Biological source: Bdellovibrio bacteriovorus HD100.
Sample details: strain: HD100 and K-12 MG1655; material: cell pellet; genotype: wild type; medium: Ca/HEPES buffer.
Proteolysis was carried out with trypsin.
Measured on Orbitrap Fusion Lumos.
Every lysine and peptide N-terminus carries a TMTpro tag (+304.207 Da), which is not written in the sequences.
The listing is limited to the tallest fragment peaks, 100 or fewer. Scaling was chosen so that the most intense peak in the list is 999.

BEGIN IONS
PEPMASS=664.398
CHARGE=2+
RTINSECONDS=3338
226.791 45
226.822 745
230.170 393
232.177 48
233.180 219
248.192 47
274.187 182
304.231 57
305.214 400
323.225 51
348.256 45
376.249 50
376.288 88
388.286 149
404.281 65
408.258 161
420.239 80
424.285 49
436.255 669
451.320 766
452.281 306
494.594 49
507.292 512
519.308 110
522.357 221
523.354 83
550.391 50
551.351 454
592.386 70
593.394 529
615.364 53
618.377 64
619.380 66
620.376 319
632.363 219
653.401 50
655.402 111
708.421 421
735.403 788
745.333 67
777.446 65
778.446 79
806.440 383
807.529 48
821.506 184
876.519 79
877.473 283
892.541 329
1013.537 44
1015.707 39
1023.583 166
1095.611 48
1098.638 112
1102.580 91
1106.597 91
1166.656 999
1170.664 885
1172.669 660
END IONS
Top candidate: MAIDAAK
Match confidence: 99%
Molecular formula: C46[13C]14H104N10[15N]4O16S | Monoisotopic mass: 1326.7827 Da | Cleavages seen: 6 of 6 | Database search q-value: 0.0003 | Protein match: Probable transcriptional regulatory protein Bd1964 (Bd1964, P62033) | Precursor neutral mass: 1326.781 Da
What each peak is:
b4: 735.403
y1: 451.320
b1: 436.255
y3: 593.394
b2: 507.292
y4: 708.421
whole tag: 305.214
b5: 806.440
y6: 892.541
b3: 620.376
b6: 877.473
y2: 522.357
y5: 821.506
a1: 408.258
a5: 778.446
a3: 592.386